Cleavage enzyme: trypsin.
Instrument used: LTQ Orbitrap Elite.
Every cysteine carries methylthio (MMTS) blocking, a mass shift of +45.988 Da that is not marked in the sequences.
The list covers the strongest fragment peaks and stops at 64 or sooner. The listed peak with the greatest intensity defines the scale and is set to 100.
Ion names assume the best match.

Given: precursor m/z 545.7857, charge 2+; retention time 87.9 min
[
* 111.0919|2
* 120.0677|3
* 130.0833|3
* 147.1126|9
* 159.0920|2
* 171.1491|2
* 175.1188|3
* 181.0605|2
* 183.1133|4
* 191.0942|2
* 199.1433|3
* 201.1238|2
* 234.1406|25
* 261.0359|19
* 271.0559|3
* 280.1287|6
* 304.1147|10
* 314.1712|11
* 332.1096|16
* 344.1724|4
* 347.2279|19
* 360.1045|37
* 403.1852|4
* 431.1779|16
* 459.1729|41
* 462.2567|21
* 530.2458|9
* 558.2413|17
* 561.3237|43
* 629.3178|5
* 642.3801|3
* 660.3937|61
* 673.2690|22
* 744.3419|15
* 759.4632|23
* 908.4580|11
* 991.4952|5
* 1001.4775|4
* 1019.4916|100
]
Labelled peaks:
ion	m/z
y1	147.1126
int. VV-28	171.1491
b2	183.1133
int. VV	199.1433
int. IS	201.1238
a3	304.1147
int. VVD	314.1712
b3	332.1096
y3	347.2279
a4	403.1852
b4	431.1779
y4	462.2567
b5	530.2458
y5	561.3237
b6	629.3178
y6-18	642.3801
y6	660.3937
b7	744.3419
y7	759.4632
y8	908.4580
y9	991.4952
Sequences that fit:
1. VT[Dehydrated]CVVVDISK (confidence 90%)
Modifications: dehydration on T2 | Molecular formula: C47H83N11O14S2 | Mass error: +0.6 ppm | Share of listed intensity explained: 50% | Cleavages seen: 8 of 9 | Residues whose order the peaks leave open: I8-S9